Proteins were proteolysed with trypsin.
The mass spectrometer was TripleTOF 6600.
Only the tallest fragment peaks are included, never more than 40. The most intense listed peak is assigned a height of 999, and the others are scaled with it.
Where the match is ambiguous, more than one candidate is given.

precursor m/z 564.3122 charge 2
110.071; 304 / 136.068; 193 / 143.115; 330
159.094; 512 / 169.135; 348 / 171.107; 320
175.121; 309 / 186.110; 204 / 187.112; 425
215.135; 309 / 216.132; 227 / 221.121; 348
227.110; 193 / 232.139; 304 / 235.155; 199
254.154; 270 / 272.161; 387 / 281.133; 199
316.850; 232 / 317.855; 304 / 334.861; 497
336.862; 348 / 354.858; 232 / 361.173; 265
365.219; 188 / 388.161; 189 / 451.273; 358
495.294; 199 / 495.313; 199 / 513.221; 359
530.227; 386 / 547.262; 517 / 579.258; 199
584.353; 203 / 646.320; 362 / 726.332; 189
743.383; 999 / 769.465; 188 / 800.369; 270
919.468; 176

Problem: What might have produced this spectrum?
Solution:
1) LGLTPVWEGR: good, 95%

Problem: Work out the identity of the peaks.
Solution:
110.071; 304 [?] / 136.068; 193 [?] / 143.115; 330 [a2]
159.094; 512 [imm(W)] / 169.135; 348 [?] / 171.107; 320 [?]
175.121; 309 [y1] / 186.110; 204 [?] / 187.112; 425 [?]
215.135; 309 [?] / 216.132; 227 [?] / 221.121; 348 [?]
227.110; 193 [?] / 232.139; 304 [y2] / 235.155; 199 [?]
254.154; 270 [?] / 272.161; 387 [int. GLT] / 281.133; 199 [?]
316.850; 232 [?] / 317.855; 304 [?] / 334.861; 497 [?]
336.862; 348 [?] / 354.858; 232 [?] / 361.173; 265 [?]
365.219; 188 [?] / 388.161; 189 [?] / 451.273; 358 [?]
495.294; 199 [?] / 495.313; 199 [?] / 513.221; 359 [?]
530.227; 386 [y4-NH3] / 547.262; 517 [y4] / 579.258; 199 [?]
584.353; 203 [?] / 646.320; 362 [y5] / 726.332; 189 [?]
743.383; 999 [y6] / 769.465; 188 [?] / 800.369; 270 [?]
919.468; 176 [?]

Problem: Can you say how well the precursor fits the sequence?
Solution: With a calculated m/z of 564.3140, the error comes to -3.2 ppm.

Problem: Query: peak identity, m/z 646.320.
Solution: m/z 646.320 is assigned as y5, that is, the last 5 residues (VWEGR), charge 1+.

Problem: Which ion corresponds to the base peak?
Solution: What appears at m/z 743.383 is y6, namely the last 6 residues (PVWEGR), charge 1+.